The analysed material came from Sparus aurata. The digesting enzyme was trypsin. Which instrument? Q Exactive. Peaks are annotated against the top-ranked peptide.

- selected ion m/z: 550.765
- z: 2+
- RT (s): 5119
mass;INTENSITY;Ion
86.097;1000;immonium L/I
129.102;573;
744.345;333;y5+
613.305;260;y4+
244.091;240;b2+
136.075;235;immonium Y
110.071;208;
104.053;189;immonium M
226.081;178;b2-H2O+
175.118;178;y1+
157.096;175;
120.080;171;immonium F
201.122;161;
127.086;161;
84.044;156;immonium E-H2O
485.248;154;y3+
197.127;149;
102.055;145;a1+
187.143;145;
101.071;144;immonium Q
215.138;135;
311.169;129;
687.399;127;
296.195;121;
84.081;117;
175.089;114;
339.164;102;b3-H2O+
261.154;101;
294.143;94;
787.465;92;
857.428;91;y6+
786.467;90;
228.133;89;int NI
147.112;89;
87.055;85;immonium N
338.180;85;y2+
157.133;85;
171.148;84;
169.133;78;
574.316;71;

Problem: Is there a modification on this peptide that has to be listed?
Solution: No, nothing to report.

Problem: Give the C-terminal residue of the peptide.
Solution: Arginine, i.e. R.

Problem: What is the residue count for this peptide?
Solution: Residues: 8.

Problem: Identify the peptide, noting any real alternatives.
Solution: ENIMQFYR [0.99]

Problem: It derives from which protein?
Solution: Insulin-degrading enzyme (IDE, A0A671UB15), residues 932 to 939.

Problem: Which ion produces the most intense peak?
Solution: Peak m/z 86.097 -> immonium L/I: the immonium ion of leucine or isoleucine.

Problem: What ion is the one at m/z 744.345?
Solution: The peak at m/z 744.345 belongs to y5+, i.e. the last 5 residues (MQFYR), charge 1+.

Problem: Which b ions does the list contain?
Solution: b2.